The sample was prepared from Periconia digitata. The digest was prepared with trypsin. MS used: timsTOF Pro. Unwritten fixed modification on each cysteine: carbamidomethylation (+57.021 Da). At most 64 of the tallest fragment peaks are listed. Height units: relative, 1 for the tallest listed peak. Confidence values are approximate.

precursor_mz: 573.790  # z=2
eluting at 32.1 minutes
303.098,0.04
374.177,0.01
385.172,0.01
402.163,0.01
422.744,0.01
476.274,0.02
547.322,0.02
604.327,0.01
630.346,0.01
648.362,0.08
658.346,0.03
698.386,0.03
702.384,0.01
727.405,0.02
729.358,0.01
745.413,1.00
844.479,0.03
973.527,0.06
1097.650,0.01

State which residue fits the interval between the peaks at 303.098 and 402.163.
They sit 99.065 apart, and that matches valine (V) (residue mass 99.068).

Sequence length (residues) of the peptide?
Residues: 10.

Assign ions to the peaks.
476.274: y4
648.362: y6
745.413: y7
844.479: y8
422.744: y8++
973.527: y9
303.098: b2
402.163: b3
630.346: y6-H2O
727.405: y7-H2O

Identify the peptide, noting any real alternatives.
(+42.01)-MEVPTATSLR (almost certain)

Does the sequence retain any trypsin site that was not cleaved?
None present.